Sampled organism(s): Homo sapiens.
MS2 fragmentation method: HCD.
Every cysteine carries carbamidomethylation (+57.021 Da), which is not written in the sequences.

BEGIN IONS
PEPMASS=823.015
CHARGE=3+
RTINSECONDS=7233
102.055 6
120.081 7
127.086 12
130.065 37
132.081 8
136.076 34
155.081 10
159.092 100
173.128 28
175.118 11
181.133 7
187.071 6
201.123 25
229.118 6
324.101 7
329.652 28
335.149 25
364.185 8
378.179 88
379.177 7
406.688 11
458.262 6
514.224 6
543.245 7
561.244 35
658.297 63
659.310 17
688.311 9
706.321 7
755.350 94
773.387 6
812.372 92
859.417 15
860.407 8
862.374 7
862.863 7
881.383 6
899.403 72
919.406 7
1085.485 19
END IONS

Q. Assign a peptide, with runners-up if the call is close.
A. SIYCTVNNDEGEWSGPPPECR (confidence 99%)

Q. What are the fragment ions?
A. imm W 159.092; y6 755.350; y7 812.372; y6++ 378.179; y8 899.403; y5 658.297; y4 561.244; imm Y 136.076; a2 173.128; y5++ 329.652; b2 201.123; y2 335.149; y9 1085.485; int(GP-CO) 127.086; y7++ 406.688; y1 175.118; int(GP) 155.081; b3 364.185; int(YC) 324.101; y9++ 543.245; b6-H2O 706.321; int(EG) 187.071; imm E 102.055

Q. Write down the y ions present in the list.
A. y1, y2, y4, y5, y6, y7, y8 and y9.

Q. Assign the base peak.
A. Assignment for m/z 159.092: imm W, i.e. the immonium ion of tryptophan.